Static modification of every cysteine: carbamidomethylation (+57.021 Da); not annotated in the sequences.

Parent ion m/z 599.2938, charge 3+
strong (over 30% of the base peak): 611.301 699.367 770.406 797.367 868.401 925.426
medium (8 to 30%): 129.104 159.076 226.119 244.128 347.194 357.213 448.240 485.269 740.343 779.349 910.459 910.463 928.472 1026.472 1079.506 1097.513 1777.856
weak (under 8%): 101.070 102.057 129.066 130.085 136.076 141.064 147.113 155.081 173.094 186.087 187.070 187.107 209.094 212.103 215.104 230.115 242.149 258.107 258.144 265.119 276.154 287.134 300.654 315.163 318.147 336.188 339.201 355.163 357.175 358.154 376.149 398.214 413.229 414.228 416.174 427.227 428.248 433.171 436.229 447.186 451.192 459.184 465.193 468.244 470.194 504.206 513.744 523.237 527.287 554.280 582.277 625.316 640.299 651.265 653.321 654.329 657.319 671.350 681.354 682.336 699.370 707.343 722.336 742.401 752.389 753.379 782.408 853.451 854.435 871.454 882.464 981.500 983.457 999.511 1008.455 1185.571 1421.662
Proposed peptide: DKIQDVATGAGEYTAEK
ID confidence: 0.99
Formula: C76H122N20O30
Monoisotopic mass: 1794.8636 Da
Error: -2.2 ppm
Intensity explained: 82%
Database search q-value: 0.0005
Source protein: Embryonic protein DC-8-like (LOC101509550, A0A1S2YPX2)
Organism: Cicer arietinum
Precursor neutral mass: 1794.860 Da
Residues the ladder does not order: D1-K2
Peaks accounted for:
101.070,immonium Q
129.066,int GA
129.104,y1-H2O
130.085,y1-NH3
136.076,immonium Y
141.064,int TG-H2O
147.113,y1
155.081,int AT-H2O
159.076,int TG
173.094,int AT
186.087,int GAG
187.070,int GE
187.107,int DV-CO
212.103,int ATG-H2O
215.104,int DV
226.119,b2-H2O
230.115,int ATG
242.149,int IQ
244.128,b2
258.107,int AGE
258.144,y2-H2O
265.119,int YT
276.154,y2
287.134,int TGAG
300.654,b5(2+)
339.201,b3-H2O
347.194,y3
357.175,int IQD
357.213,b3
427.227,b8-H2O(2+)
436.229,b8(2+)
448.240,y4
468.244,b4-NH3
485.269,b4
513.744,y10(2+)
582.277,b5-H2O
611.301,y5
681.354,b6-H2O
682.336,b6-NH3
699.367,b6
722.336,y6-H2O
740.343,y6
752.389,b7-H2O
753.379,b7-NH3
770.406,b7
779.349,y7-H2O
797.367,y7
853.451,b8-H2O
854.435,b8-NH3
868.401,y8
871.454,b8
910.463,b9-H2O
925.426,y9
928.472,b9
981.500,b10-H2O
999.511,b10
1008.455,y10-H2O
1026.472,y10
1079.506,y11-H2O
1097.513,y11
1185.571,b12
1421.662,y14-H2O

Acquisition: Organism of origin: Cicer arietinum. Conditions of this sample: material: seed; extract: TiO2 phosphopeptide enrichment. The peptides result from digestion with trypsin. Run on TripleTOF 6600.